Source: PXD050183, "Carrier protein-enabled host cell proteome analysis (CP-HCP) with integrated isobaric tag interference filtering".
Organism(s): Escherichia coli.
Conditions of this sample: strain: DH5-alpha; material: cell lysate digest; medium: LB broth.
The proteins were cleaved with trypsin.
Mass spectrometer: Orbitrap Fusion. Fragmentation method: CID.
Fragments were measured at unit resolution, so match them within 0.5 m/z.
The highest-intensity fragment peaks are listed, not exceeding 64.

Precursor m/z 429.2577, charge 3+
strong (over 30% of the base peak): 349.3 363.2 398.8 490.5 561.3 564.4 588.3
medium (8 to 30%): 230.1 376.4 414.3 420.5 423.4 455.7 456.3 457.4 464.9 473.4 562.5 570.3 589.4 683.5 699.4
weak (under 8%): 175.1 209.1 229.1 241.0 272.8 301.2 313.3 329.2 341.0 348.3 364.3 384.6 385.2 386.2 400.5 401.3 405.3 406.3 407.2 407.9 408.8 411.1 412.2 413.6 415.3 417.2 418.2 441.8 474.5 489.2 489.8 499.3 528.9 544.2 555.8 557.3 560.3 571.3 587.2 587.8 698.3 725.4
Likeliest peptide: [TMT6plex]-VQMHANK[TMT6plex] [99%]
Theoretical neutral mass: 1284.7378 Da; Precursor mass error: +10.4 ppm; Share of listed intensity explained: 57%; Bonds covered: 5 of 6; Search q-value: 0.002; From protein: Elongation factor G (fusA, P0A6N0); Protein positions: 364-370; Protein's organism: Escherichia coli; Observed mass: 1284.751 Da
Peak assignments: 376.4 = y1 | 490.5 = y2 | 561.3 = y3 | 457.4 = b2 | 588.3 = b3 | 725.4 = b4 | 363.2 = b4++ | 398.8 = b5++ | 455.7 = b6++ | 473.4 = y2-NH3 | 570.3 = b3-H2O | 423.4 = precursor-H2O+++ | 474.5 = y2-NH3 isotope | 562.5 = y3 isotope | 571.3 = b3-H2O isotope | 589.4 = b3 isotope